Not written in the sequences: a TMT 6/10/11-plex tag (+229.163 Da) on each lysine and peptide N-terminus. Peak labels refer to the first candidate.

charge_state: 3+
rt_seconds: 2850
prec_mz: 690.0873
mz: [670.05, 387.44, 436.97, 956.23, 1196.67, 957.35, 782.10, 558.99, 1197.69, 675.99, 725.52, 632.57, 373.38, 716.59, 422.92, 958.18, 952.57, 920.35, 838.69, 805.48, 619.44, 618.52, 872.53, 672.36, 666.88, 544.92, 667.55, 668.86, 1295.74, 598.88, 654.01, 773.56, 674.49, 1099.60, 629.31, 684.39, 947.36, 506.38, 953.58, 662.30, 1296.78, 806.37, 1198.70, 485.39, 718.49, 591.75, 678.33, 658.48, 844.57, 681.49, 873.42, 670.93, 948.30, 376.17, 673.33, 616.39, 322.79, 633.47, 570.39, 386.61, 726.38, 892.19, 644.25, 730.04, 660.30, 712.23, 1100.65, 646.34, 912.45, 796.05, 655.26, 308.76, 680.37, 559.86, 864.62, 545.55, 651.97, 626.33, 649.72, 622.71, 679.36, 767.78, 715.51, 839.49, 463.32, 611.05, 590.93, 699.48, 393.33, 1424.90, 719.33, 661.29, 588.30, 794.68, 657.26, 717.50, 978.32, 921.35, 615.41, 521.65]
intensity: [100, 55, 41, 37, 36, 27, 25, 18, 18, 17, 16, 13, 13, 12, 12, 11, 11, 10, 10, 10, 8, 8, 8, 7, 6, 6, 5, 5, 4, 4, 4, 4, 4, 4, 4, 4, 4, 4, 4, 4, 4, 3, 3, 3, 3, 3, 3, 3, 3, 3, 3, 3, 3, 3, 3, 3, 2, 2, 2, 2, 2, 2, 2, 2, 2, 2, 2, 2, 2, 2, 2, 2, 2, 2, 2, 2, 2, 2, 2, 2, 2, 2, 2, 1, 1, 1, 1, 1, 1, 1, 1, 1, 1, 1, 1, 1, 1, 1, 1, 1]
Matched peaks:
506.38 y4
619.44 y5
718.49 y6
805.48 y7
952.57 y8
1196.67 y10
598.88 y10²⁺
1295.74 y11
322.79 b2²⁺
773.56 b3
387.44 b3²⁺
872.53 b4
436.97 b4²⁺
485.39 b5²⁺
558.99 b6²⁺
632.57 b7²⁺
675.99 b8²⁺
725.52 b9²⁺
782.10 b10²⁺
838.69 b11²⁺
376.17 y3-NH3
666.88 b8-H2O²⁺
716.59 b9-H2O²⁺
616.39 a2
844.57 a4
719.33 y6 iso1
806.37 y7 iso1
873.42 b4 iso1
953.58 y8 iso1
1197.69 y10 iso1
1296.78 y11 iso1
Likeliest peptide: GKEVPFFSVLLFAR
Match confidence: very high
Modified residues: only the fixed ones | Formula: C95[13C]8H160N20[15N]2O22 | Explained intensity: 49% | Cleavages seen: 10 of 13 | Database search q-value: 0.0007 | Source protein: Ubiquitin thioesterase otulin (OTULIN, Q96BN8) | Precursor neutral mass: 2067.240 Da

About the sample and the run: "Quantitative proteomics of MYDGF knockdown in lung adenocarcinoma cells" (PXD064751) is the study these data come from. Organism: Homo sapiens. The protease here was trypsin. The instrument in this experiment was Orbitrap Fusion Lumos; ions were fragmented by CID. Low-resolution MS/MS; allow 0.5 m/z on fragment masses.